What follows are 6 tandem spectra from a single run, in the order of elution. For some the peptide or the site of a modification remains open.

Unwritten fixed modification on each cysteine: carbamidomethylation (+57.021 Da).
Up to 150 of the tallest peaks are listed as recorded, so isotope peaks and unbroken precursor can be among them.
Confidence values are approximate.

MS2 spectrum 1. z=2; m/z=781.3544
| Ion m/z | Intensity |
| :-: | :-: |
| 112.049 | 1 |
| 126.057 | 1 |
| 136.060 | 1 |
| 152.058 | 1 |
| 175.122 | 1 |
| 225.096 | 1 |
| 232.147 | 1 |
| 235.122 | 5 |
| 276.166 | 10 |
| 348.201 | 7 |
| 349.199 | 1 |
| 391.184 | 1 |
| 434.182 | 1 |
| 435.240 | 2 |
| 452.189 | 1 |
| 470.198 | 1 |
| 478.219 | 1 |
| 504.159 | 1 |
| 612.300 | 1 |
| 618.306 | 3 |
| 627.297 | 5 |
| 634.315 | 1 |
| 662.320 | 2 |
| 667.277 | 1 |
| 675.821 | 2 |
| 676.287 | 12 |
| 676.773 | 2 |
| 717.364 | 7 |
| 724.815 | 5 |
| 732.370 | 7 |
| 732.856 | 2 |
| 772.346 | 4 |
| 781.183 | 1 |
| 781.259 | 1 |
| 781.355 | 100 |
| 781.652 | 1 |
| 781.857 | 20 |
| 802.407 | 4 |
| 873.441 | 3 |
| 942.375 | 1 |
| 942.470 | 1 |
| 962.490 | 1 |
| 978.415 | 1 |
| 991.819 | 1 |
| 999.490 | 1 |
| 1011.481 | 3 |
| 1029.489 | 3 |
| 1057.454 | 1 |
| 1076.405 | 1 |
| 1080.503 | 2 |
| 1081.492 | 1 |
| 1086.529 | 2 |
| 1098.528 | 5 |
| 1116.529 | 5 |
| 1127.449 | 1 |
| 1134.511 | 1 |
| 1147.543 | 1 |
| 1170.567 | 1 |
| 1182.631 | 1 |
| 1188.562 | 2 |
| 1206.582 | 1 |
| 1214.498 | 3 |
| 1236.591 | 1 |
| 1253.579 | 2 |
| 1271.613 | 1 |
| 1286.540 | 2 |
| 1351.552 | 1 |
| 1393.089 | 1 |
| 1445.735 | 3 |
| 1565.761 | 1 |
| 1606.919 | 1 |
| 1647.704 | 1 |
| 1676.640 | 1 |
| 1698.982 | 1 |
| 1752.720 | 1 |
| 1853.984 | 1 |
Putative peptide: IPHSSS(ph)APNLSDTR (prob. 0.70) / IPHSS(ph)SAPNLSDTR (prob. 0.25)
Fragment assignments, assuming the first: 175.122 (y1), 225.096 (int HS), 276.166 (y2), 348.201 (b3), 435.240 (b4), 478.219 (y4), 627.297 (y12-H3PO4++), 662.320 (b7-H3PO4), 667.277 (y12-H2O++), 675.821 (y13-H3PO4++), 676.287 (y12++), 724.815 (y13++), 732.370 (precursor-H3PO4++), 772.346 (precursor-H2O++), 781.355 (precursor++), 781.857 (precursor++ isotope), 802.407 (y7), 873.441 (y8), 942.470 (y9-H3PO4), 1029.489 (y10-H3PO4), 1116.529 (y11-H3PO4), 1127.449 (y10), 1188.562 (b12-H3PO4), 1214.498 (y11), 1253.579 (y12-H3PO4), 1286.540 (b12), 1351.552 (y12)

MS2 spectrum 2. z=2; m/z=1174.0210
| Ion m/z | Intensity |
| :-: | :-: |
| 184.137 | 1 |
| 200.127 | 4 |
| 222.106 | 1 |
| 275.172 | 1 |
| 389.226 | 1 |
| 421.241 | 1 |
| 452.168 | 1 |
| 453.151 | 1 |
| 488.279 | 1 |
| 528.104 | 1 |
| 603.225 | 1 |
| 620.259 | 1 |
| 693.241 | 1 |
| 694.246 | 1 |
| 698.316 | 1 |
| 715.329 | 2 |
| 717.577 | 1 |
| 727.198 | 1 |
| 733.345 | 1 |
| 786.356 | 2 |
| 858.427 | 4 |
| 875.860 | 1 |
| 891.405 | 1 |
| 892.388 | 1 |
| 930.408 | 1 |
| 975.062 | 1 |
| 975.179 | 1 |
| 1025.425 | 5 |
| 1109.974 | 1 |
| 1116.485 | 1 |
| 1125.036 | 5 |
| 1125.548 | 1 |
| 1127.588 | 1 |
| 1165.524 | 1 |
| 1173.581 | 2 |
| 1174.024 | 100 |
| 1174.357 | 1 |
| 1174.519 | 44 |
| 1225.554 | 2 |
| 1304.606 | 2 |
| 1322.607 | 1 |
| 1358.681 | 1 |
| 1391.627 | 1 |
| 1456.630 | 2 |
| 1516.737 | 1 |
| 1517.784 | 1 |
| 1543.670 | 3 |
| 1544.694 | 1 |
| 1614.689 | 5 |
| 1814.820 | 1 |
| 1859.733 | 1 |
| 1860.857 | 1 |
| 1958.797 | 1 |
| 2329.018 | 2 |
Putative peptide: NTSETSIASGSSSIS(ph)PSGEVNQK (prob. 0.95)
Fragment assignments: 275.172 (y2), 488.279 (y4), 603.225 (b6-NH3), 620.259 (b6), 715.329 (b7-H2O), 733.345 (b7), 786.356 (b8-H2O), 858.427 (y8), 891.405 (b9), 930.408 (b10-H2O), 1025.425 (y9), 1125.036 (precursor-H3PO4++), 1127.588 (y11-H3PO4), 1165.524 (precursor-NH3++), 1174.024 (precursor++), 1174.519 (precursor++ isotope), 1225.554 (y11), 1304.606 (b14-H2O), 1322.607 (b14), 1358.681 (y14-H3PO4), 1391.627 (b15-H3PO4), 1456.630 (y14), 1516.737 (y16-H3PO4), 1543.670 (y15), 1614.689 (y16), 1814.820 (y18), 1859.733 (b19), 1860.857 (b20-H3PO4), 1958.797 (b20)

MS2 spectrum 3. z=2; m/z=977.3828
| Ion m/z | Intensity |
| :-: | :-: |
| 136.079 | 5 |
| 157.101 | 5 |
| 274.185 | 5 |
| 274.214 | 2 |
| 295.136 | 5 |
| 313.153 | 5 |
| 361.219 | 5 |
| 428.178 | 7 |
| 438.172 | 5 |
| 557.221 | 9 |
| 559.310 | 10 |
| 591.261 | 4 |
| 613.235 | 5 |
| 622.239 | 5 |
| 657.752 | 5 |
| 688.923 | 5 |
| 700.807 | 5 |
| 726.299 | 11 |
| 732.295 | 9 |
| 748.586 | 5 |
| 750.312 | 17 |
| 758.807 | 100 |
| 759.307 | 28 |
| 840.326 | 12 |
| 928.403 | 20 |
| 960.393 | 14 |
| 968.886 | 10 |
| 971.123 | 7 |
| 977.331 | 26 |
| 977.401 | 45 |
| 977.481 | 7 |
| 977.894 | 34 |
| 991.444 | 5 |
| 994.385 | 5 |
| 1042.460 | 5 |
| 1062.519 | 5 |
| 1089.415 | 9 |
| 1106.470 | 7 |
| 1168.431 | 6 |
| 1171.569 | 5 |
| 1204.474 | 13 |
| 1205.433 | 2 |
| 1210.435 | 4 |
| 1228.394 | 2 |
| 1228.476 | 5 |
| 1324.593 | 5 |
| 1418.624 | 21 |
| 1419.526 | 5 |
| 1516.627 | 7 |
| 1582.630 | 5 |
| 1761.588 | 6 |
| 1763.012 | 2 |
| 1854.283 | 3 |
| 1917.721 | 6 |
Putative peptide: (pyro)-QYYPSQDESM(ox)S(ph)PTSVR (prob. 0.60) / (pyro)-QYYPSQDES(ph)M(ox)SPTSVR (prob. 0.25) / (pyro)-QYYPSQDESM(ox)SPT(ph)SVR (prob. 0.10)
Fragment assignments, assuming the first: 274.185 (y2), 313.153 (int PSQ), 361.219 (y3), 428.178 (int PSQD), 438.172 (b3), 557.221 (int PSQDE), 559.310 (y5), 622.239 (b5), 657.752 (y11-H2O++), 732.295 (b6-H2O), 750.312 (b6), 758.807 (y13++), 759.307 (y13++ isotope), 840.326 (y14++), 928.403 (precursor-H3PO4++), 960.393 (y8), 968.886 (precursor-NH3++), 991.444 (y9-H3PO4), 994.385 (b8), 1089.415 (y9), 1106.470 (y10-H3PO4), 1204.474 (y10), 1210.435 (b10-H2O), 1418.624 (y13-H3PO4), 1419.526 (y12), 1516.627 (y13), 1582.630 (b14-H3PO4)

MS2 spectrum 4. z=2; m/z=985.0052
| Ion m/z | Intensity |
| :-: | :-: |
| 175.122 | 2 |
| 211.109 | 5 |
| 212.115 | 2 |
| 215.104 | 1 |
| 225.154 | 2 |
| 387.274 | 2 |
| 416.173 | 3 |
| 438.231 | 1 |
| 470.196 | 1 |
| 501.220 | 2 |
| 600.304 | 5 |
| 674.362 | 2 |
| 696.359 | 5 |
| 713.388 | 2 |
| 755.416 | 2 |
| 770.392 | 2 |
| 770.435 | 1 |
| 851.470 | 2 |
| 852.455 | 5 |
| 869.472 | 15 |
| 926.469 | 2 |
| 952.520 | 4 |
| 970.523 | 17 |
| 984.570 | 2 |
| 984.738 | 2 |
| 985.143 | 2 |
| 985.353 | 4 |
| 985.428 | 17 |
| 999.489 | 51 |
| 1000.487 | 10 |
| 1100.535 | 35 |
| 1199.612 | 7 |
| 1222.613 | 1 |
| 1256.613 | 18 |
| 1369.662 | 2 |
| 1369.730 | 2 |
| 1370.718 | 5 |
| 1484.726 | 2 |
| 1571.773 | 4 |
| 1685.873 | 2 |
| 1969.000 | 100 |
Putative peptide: AIVNSDLGVTPNNDGDVIR (prob. 0.90)
Fragment assignments: 175.122 (y1), 215.104 (int DV), 387.274 (y3), 600.304 (b6), 674.362 (y6), 696.359 (b7-NH3), 713.388 (b7), 770.392 (b8), 851.470 (b9-H2O), 852.455 (b9-NH3), 869.472 (b9), 952.520 (b10-H2O), 970.523 (b10), 999.489 (y9), 1000.487 (y9 isotope), 1100.535 (y10), 1199.612 (y11), 1256.613 (y12), 1369.730 (y13), 1484.726 (y14), 1571.773 (y15), 1969.000 (precursor)

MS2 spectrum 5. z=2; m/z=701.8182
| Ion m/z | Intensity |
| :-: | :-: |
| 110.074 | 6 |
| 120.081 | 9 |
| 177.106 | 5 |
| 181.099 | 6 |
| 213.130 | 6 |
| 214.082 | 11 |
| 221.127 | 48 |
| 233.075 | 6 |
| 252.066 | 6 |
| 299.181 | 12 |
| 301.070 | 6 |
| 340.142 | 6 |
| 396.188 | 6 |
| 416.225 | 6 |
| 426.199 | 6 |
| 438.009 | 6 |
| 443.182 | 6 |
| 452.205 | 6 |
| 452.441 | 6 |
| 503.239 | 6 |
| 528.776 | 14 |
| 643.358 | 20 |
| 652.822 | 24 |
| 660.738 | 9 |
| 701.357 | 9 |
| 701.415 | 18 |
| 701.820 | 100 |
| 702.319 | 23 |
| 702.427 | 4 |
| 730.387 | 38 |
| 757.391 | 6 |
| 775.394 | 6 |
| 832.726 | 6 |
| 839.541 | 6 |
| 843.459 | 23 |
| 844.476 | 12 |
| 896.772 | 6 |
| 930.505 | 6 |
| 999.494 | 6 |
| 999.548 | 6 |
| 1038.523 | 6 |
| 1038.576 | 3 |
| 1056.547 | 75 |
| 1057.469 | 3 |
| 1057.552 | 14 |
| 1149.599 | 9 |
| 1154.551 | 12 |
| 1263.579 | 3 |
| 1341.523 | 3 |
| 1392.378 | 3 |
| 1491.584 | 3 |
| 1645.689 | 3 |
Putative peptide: TFGS(ph)SLSLNSGPR (prob. 0.98)
Fragment assignments: 120.081 (immonium F), 221.127 (a2), 416.225 (y4), 528.776 (y11-H3PO4++), 643.358 (y6), 701.820 (precursor++), 702.319 (precursor++ isotope), 730.387 (y7), 775.394 (b8-H3PO4), 843.459 (y8), 930.505 (y9), 1056.547 (y11-H3PO4), 1057.552 (y11-H3PO4 isotope)

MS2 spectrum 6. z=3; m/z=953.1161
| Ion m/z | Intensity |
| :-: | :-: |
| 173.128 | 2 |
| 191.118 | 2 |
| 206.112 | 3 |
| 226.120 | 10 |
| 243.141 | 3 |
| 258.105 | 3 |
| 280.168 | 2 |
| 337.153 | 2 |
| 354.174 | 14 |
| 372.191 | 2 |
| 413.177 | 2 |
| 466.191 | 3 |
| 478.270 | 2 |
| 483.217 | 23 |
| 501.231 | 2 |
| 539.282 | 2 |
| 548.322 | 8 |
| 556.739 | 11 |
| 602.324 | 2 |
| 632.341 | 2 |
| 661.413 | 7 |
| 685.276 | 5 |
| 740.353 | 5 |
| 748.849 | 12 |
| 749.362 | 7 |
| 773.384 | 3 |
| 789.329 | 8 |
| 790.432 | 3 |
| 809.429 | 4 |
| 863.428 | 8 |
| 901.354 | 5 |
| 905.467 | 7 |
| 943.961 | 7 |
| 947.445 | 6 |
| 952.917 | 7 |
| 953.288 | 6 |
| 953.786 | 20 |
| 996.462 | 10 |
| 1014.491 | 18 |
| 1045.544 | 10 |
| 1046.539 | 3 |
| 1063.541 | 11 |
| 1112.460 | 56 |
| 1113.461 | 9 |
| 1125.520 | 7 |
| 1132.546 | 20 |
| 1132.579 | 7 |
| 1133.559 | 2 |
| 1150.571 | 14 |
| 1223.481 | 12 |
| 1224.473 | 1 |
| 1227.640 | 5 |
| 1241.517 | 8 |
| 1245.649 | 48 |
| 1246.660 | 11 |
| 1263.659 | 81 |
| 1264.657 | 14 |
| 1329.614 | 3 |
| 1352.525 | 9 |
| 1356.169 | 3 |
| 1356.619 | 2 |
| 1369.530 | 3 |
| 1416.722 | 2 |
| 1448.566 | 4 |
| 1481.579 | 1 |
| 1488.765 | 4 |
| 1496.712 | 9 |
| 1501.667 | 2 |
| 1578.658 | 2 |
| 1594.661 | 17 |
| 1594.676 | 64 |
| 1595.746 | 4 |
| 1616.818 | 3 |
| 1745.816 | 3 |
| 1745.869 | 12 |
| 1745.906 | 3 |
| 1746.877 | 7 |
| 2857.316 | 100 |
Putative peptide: SLPLHIEDSASLPQQEPNSNS(ph)SGEIK (prob. 0.40) / SLPLHIEDSASLPQQEPNSNSS(ph)GEIK (prob. 0.40) / SLPLHIEDSASLPQQEPNS(ph)NSSGEIK (prob. 0.05)
Fragment assignments, assuming the first: 173.128 (a2), 226.120 (int PQ), 280.168 (b3-H2O), 354.174 (int PQQ), 413.177 (int PNSN), 483.217 (int PQQE), 548.322 (b5), 556.739 (y10++), 602.324 (y6-H3PO4), 632.341 (b12++), 661.413 (b6), 685.276 (y12++), 748.849 (y14-H3PO4++), 789.329 (y14-NH3++), 790.432 (b7), 901.354 (y8), 905.467 (b8), 947.445 (precursor-NH3+++), 1014.491 (y10-H3PO4), 1045.544 (b10-H2O), 1046.539 (b10-H2O isotope), 1063.541 (b10), 1112.460 (y10), 1113.461 (y10 isotope), 1132.579 (b11-H2O), 1150.571 (b11), 1223.481 (y11-H2O), 1241.517 (y11), 1245.649 (b12-H2O), 1246.660 (b12-H2O isotope), 1263.659 (b12), 1264.657 (b12 isotope), 1352.525 (y12-NH3), 1488.765 (b14), 1496.712 (y14-H3PO4), 1594.676 (y14), 1616.818 (b15), 1745.869 (b16), 1746.877 (b16 isotope), 2857.316 (precursor)

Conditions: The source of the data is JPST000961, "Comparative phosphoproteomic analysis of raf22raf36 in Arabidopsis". The sample under study is from Arabidopsis thaliana. Phosphopeptide-enriched protein digests from Arabidopsis plants analysed by LC-MS/MS on a TripleTOF 5600. Digestion of the proteins employed trypsin. Instrument for these spectra: TripleTOF 5600.